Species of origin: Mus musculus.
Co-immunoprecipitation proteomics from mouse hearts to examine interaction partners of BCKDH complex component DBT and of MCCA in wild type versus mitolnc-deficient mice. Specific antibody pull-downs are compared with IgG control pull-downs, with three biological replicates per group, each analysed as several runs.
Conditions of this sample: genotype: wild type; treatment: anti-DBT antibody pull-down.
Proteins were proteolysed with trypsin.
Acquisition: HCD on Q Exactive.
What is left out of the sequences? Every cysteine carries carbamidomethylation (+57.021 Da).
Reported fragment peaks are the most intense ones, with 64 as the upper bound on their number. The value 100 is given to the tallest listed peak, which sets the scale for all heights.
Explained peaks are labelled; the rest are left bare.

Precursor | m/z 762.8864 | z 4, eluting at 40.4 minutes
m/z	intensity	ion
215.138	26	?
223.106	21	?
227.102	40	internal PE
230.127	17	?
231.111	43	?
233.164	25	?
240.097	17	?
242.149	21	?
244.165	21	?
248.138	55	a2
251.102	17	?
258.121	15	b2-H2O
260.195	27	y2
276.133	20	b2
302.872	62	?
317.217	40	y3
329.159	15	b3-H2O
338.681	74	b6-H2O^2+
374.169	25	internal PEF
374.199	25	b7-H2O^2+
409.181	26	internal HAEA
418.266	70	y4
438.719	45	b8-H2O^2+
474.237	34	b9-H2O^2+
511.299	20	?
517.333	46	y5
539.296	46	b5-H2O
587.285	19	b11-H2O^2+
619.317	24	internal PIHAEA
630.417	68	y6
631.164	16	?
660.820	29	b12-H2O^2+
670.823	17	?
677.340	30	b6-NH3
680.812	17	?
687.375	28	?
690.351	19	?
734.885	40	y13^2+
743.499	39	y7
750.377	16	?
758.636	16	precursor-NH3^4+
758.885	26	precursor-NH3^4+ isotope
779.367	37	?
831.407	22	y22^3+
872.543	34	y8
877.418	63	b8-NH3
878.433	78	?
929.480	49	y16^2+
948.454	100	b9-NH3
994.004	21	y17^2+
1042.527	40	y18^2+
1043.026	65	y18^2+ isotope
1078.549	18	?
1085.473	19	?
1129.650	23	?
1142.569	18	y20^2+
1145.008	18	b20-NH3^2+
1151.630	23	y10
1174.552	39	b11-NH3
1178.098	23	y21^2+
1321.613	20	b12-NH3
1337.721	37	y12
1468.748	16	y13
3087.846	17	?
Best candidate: QFAPIHAEAPEFIEMSVEQEILVTGIK, carrying a sodium ion in place of a proton (+21.982 Da) at an undetermined site
Match probability: 0.90
Source protein: ATP synthase F(1) complex catalytic subunit beta, mitochondrial (Atp5f1b, P56480); Organism: Mus musculus; Measured neutral mass: 3047.516 Da